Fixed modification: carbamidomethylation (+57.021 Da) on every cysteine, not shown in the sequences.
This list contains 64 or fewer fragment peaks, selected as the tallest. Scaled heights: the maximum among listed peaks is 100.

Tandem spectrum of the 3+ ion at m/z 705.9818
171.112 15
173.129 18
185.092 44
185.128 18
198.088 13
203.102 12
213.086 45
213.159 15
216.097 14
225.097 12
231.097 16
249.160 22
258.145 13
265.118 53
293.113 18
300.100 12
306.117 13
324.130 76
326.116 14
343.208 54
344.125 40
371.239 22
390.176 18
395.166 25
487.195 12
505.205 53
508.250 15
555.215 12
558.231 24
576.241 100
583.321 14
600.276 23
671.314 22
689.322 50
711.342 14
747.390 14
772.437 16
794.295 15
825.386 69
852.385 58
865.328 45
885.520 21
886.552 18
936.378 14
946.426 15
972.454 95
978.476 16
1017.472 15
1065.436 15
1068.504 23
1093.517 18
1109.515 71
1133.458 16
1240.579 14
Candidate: YEGSGDGGAAAQSLYIAN(deam)HAY (0.90)
Modifications: deamidation on N18
Monoisotopic mass: 2114.9181 Da
Protein match: Fructose-bisphosphate aldolase C (Aldoc, P05063)
Measured neutral mass: 2114.924 Da
Peak assignments:
| m/z | ion |
|---|---|
| 265.118 | a2+ |
| 293.113 | b2+ |
| 324.130 | internal-AN(deam)H |
| 390.176 | y3+ |
| 395.166 | internal-AN(deam)HA |
| 487.195 | y4-H2O+ |
| 505.205 | y4+ |
| 576.241 | y5+ |
| 689.322 | y6+ |
| 794.295 | b9+ |
| 852.385 | y7+ |
| 865.328 | b10+ |
| 936.378 | b11+ |
| 1133.458 | b13-H2O+ |

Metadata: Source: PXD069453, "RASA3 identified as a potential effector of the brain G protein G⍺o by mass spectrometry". This sample is of Mus musculus origin. Experimental condition: material: whole brain lysate immunoprecipitate; treatment: control IgG IP; extract: gel plug in-gel tryptic digest. The protease used was trypsin. The instrument was Q Exactive Plus.